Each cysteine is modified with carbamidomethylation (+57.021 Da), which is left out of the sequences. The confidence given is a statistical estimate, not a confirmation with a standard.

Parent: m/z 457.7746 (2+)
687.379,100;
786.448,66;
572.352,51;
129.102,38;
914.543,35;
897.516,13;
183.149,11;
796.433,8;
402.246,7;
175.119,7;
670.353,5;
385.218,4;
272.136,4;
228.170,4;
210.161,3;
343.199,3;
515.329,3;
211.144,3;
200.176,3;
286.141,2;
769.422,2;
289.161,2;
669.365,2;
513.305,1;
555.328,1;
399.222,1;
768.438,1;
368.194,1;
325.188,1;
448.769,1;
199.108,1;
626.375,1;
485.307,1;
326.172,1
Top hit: KVDGILNR - confident
PTMs: none
Calculated monoisotopic mass: 913.5345 Da
Precursor mass error: +0.1 ppm
Bond coverage: 7 of 7
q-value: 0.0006
Precursor neutral mass: 913.535 Da
Stretches of unproven order: none
Annotation: y1 = 175.119, a2 = 200.176, b2-18 = 210.161, b2-17 = 211.144, b2 = 228.170, y2-17 = 272.136, internal DGI = 286.141, y2 = 289.161, b3-18 = 325.188, b3-17 = 326.172, b3 = 343.199, y3-17 = 385.218, internal DGIL = 399.222, y3 = 402.246, precursor-18^2 = 448.769, a5 = 485.307, b5 = 513.305, y4 = 515.329, y5-17 = 555.328, y5 = 572.352, y6-18 = 669.365, y6-17 = 670.353, y6 = 687.379, y7-18 = 768.438, y7-17 = 769.422, y7 = 786.448, precursor = 914.543

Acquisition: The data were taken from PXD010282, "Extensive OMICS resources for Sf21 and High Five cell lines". Species in the dataset: Spodoptera frugiperda and Trichoplusia ni. Sample details: strain: High Five; material: cells; extract: tryptic peptides, high pH reversed-phase prefractionated; method: MaxQuant Andromeda peak list, HCD FTMS. The sample was digested using trypsin. Peaks come from MaxQuant's processed lists, in which most multiply charged fragments are given as 1+.